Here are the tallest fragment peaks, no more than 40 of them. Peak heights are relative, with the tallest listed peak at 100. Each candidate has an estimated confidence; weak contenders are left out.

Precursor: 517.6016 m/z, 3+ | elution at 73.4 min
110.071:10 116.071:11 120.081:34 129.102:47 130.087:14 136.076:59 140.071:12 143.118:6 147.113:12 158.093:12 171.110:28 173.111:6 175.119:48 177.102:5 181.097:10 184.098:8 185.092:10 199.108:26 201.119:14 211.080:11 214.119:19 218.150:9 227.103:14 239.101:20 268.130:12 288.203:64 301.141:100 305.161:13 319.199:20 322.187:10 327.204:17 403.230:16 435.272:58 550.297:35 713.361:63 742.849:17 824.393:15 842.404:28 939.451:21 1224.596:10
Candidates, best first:
#1 PTKPTSPEYDLFR, probability 0.99
Explained intensity: 54%
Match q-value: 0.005
Measured neutral mass: 1549.783 Da
Termini: one end was not made by the enzyme
Order taken from the database: P1-T2, P4-S6
Explained peaks: 175.119 is y1; 322.187 is y2; 435.272 is y3; 550.297 is y4; 713.361 is y5; 842.404 is y6; 939.451 is y7; 1224.596 is y10; 199.108 is b2; 327.204 is b3; 158.093 is y1-NH3; 305.161 is y2-NH3; 824.393 is y6-H2O; 181.097 is b2-H2O; 171.110 is a2; 185.092 is int SP; 227.103 is int PE; 120.081 is imm F; 136.076 is imm Y

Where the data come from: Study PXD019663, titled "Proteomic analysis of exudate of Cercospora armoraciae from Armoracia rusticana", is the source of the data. Sample from Cercospora armoraciae. This study characterises the proteins in droplet exudate produced by the horseradish leaf spot pathogen Cercospora armoraciae grown on potato dextrose agar, to explore the exudate's possible role in virulence. A single pooled exudate sample was analysed by shotgun proteomics, with no comparison groups. Recorded for this sample: material: hyphal exudate droplets; medium: potato dextrose agar; time: 20 days growth. Protein cleavage by trypsin. The measurements were made on Orbitrap Fusion Lumos.